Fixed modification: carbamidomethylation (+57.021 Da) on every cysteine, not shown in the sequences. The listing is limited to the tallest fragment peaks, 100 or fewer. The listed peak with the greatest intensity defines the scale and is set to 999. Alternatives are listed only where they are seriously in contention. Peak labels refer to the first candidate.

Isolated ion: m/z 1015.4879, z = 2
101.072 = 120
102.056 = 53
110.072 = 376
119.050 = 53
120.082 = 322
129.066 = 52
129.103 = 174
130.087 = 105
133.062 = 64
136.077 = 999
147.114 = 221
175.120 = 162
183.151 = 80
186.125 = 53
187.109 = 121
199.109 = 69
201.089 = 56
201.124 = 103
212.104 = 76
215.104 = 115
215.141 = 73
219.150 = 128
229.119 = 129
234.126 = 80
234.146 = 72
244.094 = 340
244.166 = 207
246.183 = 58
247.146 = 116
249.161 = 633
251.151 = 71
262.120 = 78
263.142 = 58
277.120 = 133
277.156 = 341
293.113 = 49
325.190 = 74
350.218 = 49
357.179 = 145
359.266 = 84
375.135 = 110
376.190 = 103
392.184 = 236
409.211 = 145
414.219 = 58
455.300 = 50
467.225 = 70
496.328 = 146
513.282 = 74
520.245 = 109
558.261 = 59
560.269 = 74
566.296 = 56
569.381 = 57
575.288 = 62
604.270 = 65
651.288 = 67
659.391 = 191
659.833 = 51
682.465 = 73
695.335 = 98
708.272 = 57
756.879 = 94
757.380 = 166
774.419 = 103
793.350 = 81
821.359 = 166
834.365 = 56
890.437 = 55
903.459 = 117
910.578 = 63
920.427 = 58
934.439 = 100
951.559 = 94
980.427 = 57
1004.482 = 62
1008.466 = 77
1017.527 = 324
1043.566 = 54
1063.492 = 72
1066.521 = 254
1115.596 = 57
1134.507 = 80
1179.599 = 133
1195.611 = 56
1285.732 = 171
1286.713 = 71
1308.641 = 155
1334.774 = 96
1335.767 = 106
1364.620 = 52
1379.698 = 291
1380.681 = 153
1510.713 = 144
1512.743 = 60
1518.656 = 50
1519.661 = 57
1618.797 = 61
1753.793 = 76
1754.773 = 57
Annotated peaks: y1 +K 147.11; y2 +V 246.18; y3 +L 359.27; y4 +H 496.33; y5 +Y 659.39; y6 +D 774.42; y7 +E 903.46; y8 +Y 1066.52; y9 +L 1179.60; y10 +E 1308.64; y11 +A 1379.70; y12 +M 1510.71; y14 +DQ 1753.79; b2 +YL 277.16; b3 +D 392.18; b4 +Q 520.25; b5 +M 651.29; y1-H2O 129.10; y1-NH3 130.09; y6-NH3 757.38; a2 249.16; internal-AE 201.09; internal-LD-CO 201.12; internal-LD 229.12; internal-DQ 244.09; internal-HL 251.15; internal-YE 293.11; internal-HLV 350.22; internal-LDQ 357.18; internal-DQM 375.14; internal-YHL 414.22; internal-YHLV 513.28; imm. Q 101.07; imm. E 102.06; imm. H 110.07; imm. Y 136.08
Best candidate: YLDQMAELYEDYHLVK
Estimated probability: 0.99
PTMs: none
Molecular formula: C93H136N20O29S
Calculated mass: 2028.9503 Da
Matched intensity: 53%
Protein match: ATPase GET3 (GET3, P0CB54)
Protein positions: 295-310
Observed mass: 2028.961 Da
Residues whose order the peaks leave open: Y1-L2

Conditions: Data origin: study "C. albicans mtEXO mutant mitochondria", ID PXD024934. This sample is of Candida albicans origin. Sample conditions: material: isolated mitochondria; extract: FASP trypsin digest. Proteins were subjected to digestion with trypsin. Fragmentation was carried out by HCD, with LTQ Orbitrap Elite as the instrument.